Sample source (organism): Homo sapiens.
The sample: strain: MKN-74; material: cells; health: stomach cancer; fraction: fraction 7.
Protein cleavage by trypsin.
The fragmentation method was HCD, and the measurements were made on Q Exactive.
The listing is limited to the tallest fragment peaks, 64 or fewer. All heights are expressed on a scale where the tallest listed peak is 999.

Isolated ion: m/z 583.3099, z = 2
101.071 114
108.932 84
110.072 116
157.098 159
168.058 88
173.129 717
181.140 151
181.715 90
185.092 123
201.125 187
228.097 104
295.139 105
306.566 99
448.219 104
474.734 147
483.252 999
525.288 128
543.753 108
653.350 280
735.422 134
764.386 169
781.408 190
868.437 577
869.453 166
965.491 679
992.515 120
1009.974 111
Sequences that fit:
1) SLPSQQMVNR[Label:13C(6)] - 99%
Molecular formula: C41[13C]6H82N16O16S; Mass error: +3.1 ppm; Backbone bonds with an ion: 6 of 9; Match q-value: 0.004; Protein match: Activity-dependent neuroprotector homeobox protein (ADNP, Q9H2P0); Measured neutral mass: 1164.605 Da; Residues the ladder does not order: S1-L2, M7-N9
Explained peaks:
101.07 immonium Q
157.10 PS-28 internal
173.13 a2
181.14 y1
185.09 PS internal
201.13 b2
474.73 y8-17^2
483.25 y8^2
525.29 y4
653.35 y5
764.39 y6-17
781.41 y6
868.44 y7
965.49 y8